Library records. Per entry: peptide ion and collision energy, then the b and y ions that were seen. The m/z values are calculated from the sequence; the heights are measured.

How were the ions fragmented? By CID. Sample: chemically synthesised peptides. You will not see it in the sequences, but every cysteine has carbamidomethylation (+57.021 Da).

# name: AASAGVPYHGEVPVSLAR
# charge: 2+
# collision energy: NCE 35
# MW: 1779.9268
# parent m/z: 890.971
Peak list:
[358.172,30] "b5";
[359.240,10] "y3";
[446.272,20] "y4";
[457.241,40] "b6";
[532.796,180] "y10 2+";
[642.393,350] "y6";
[662.854,570] "y12 2+";
[712.388,70] "y13 2+";
[717.357,20] "b8";
[740.899,30] "y14 2+";
[741.462,180] "y7";
[776.418,50] "y15 2+";
[819.934,100] "y16 2+";
[854.416,120] "b9";
[855.452,70] "y17 2+";
[870.504,50] "y8";
[911.437,20] "b10";
[927.526,360] "y9";
[1040.480,60] "b11";
[1064.585,160] "y10";
[1139.548,170] "b12";
[1227.648,50] "y11";
[1324.701,1000] "y12";
[1335.669,20] "b14";
[1423.769,10] "y13";
[1480.791,20] "y14";
[1606.822,20] "b17"

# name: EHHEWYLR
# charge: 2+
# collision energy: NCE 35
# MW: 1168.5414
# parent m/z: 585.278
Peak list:
[175.119,30] "y1";
[267.109,360] "b2";
[288.203,40] "y2";
[383.698,10] "y5 2+";
[404.168,70] "b3";
[451.266,140] "y3";
[452.227,490] "y6 2+";
[498.222,10] "b7 2+";
[520.757,550] "y7 2+";
[533.210,70] "b4";
[637.346,360] "y4";
[719.290,30] "b5";
[766.388,410] "y5";
[882.353,20] "b6";
[903.447,1000] "y6";
[995.437,50] "b7"

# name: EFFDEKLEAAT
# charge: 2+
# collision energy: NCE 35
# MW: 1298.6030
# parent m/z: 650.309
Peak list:
[191.103,10] "y2";
[277.118,30] "b2";
[391.182,10] "y4";
[424.187,10] "b3";
[504.266,20] "y5";
[512.253,190] "y9 2+";
[539.214,20] "b4";
[555.261,70] "b9 2+";
[590.780,340] "b10 2+";
[632.361,1000] "y6";
[668.256,50] "b5";
[761.404,20] "y7";
[876.431,40] "y8";
[909.435,20] "b7";
[1023.499,60] "y9";
[1038.478,50] "b8";
[1109.515,40] "b9";
[1180.552,30] "b10"

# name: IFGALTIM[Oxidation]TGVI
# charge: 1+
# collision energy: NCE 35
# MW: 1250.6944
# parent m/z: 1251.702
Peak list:
[502.302,13] "b5";
[536.275,52] "y5";
[603.350,26] "b6";
[649.359,78] "y6";
[716.434,117] "b7";
[750.407,78] "y7";
[863.491,104] "y8";
[934.528,13] "y9";
[964.517,65] "b9";
[991.549,117] "y10";
[1021.539,130] "b10";
[1120.607,1000] "b11";
[1138.618,78] "y11"

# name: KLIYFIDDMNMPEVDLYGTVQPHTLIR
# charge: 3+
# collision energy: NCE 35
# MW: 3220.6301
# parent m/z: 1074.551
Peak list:
[355.270,20] "b3";
[389.747,20] "b6 2+";
[401.287,70] "y3";
[447.260,20] "b7 2+";
[482.290,10] "y8 2+";
[502.335,80] "y4";
[518.334,80] "b4";
[532.814,30] "y9 2+";
[561.325,50] "y10 2+";
[570.294,40] "b9 2+";
[627.315,30] "b10 2+";
[639.394,50] "y5";
[642.857,80] "y11 2+";
[665.402,130] "b5";
[692.836,30] "b11 2+";
[699.399,120] "y12 2+";
[736.446,1000] "y6";
[741.362,30] "b12 2+";
[756.912,40] "y13 2+";
[778.486,200] "b6";
[805.883,20] "b13 2+";
[806.446,70] "y14 2+";
[855.417,50] "b14 2+";
[864.505,600] "y7";
[893.513,200] "b7";
[912.931,220] "b15 2+";
[919.494,310] "y16 2+";
[963.573,240] "y8";
[969.473,140] "b16 2+";
[985.014,220] "y17 2+";
[1008.540,180] "b8";
[1042.036,230] "y18 2+";
[1051.005,170] "b17 2+";
[1064.621,190] "y9";
[1107.556,240] "y19 2+";
[1121.643,640] "y10";
[1139.581,130] "b9";
[1165.069,130] "y20 2+";
[1179.573,80] "b20 2+";
[1222.583,280] "y21 2+";
[1243.603,120] "b21 2+";
[1253.623,110] "b10";
[1279.125,300] "y22 2+";
[1284.706,360] "y11";
[1292.129,260] "b22 2+";
[1352.659,280] "y23 2+";
[1360.659,120] "b23 2+";
[1384.664,550] "b11";
[1397.790,60] "y12";
[1411.182,70] "b24 2+";
[1434.191,120] "y24 2+";
[1467.724,40] "b25 2+";
[1481.717,70] "b12";
[1490.733,150] "y25 2+";
[1512.817,130] "y13";
[1524.266,90] "b26 2+";
[1547.275,60] "y26 2+";
[1610.759,40] "b13";
[1611.885,50] "y14";
[1709.828,60] "b14";
[1824.855,60] "b15";
[1837.981,80] "y16";
[1937.939,70] "b16"

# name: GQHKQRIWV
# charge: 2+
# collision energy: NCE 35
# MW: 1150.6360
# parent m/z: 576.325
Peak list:
[287.179,170] "y4 2+";
[290.154,20] "b5 2+";
[304.166,120] "y2";
[323.146,120] "b3";
[368.204,50] "b6 2+";
[415.256,30] "y6 2+";
[424.746,370] "b7 2+";
[451.241,160] "b4";
[483.785,900] "y7 2+";
[517.786,1000] "b8 2+";
[547.815,150] "y8 2+";
[701.409,400] "y5";
[735.401,60] "b6";
[829.504,250] "y6";
[848.485,260] "b7";
[966.563,70] "y7"

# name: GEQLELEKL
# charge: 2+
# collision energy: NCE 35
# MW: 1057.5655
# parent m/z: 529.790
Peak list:
[187.071,120] "b2";
[260.197,500] "y2";
[315.130,250] "b3";
[316.187,40] "y5 2+";
[389.239,200] "y3";
[428.214,500] "b4";
[436.758,380] "y7 2+";
[464.243,560] "b8 2+";
[501.279,60] "y8 2+";
[502.324,330] "y4";
[557.257,560] "b5";
[631.366,310] "y5";
[670.341,290] "b6";
[744.450,330] "y6";
[799.383,1000] "b7";
[872.509,250] "y7";
[927.478,570] "b8"

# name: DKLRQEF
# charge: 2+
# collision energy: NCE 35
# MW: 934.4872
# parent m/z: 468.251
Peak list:
[166.086,200] "y1";
[244.129,130] "b2";
[295.129,20] "y2";
[321.190,60] "b5 2+";
[357.213,230] "b3";
[385.711,620] "b6 2+";
[410.737,1000] "y6 2+";
[423.187,80] "y3";
[513.314,80] "b4";
[579.289,400] "y4";
[641.373,80] "b5";
[692.373,820] "y5";
[770.416,170] "b6"

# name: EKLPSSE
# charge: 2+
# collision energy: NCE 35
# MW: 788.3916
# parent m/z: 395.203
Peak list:
[148.060,210] "y1";
[235.092,200] "y2";
[258.145,20] "b2";
[322.124,90] "y3";
[371.229,40] "b3";
[419.177,1000] "y4";
[532.261,260] "y5";
[642.346,20] "b6"

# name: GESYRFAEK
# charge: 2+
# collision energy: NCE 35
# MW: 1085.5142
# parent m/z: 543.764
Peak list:
[187.071,50] "b2";
[274.103,20] "b3";
[276.155,60] "y2";
[347.193,40] "y3";
[406.190,10] "b7 2+";
[407.216,50] "y6 2+";
[450.732,1000] "y7 2+";
[470.712,20] "b8 2+";
[494.261,110] "y4";
[515.254,60] "y8 2+";
[593.268,110] "b5";
[650.362,70] "y5";
[740.336,70] "b6";
[811.373,330] "b7";
[813.425,80] "y6";
[900.457,200] "y7";
[940.416,830] "b8"

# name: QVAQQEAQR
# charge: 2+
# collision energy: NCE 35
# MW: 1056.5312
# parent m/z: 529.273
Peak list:
[175.119,214] "y1";
[228.134,286] "b2";
[299.171,143] "b3";
[303.178,286] "y2";
[374.215,571] "y3";
[380.191,500] "y6 2+";
[415.709,500] "y7 2+";
[427.230,143] "b4";
[503.257,714] "y4";
[631.316,857] "y5";
[755.368,143] "b7";
[759.374,143] "y6";
[830.411,1000] "y7"

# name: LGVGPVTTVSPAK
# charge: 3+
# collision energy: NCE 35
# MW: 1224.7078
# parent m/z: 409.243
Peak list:
[171.113,1000] "b2";
[301.679,222] "y6 2+";
[352.203,667] "y7 2+";
[402.235,667] "y4";
[424.255,222] "b5";
[450.263,222] "y9 2+";
[478.774,444] "y10 2+";
[501.303,333] "y5";
[523.324,556] "b6";
[556.819,778] "y12 2+";
[602.351,556] "y6";
[624.372,111] "b7";
[703.398,333] "y7"

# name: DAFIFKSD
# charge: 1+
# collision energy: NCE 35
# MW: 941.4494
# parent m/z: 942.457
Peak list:
[334.140,520] "b3";
[349.172,180] "y3";
[447.224,530] "b4";
[496.240,400] "y4";
[594.292,520] "b5";
[609.324,170] "y5";
[722.387,110] "b6";
[756.393,140] "y6";
[809.419,1000] "b7";
[827.430,360] "y7"

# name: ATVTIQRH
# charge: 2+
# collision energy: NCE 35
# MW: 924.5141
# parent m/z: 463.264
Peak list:
[156.077,230] "y1";
[173.092,110] "b2";
[272.160,20] "b3";
[277.164,40] "y4 2+";
[312.178,200] "y2";
[327.688,320] "y5 2+";
[373.208,150] "b4";
[377.222,1000] "y6 2+";
[385.730,40] "b7 2+";
[427.746,230] "y7 2+";
[440.236,790] "y3";
[486.292,30] "b5";
[553.320,420] "y4";
[614.351,10] "b6";
[654.368,840] "y5";
[753.437,240] "y6";
[770.452,500] "b7"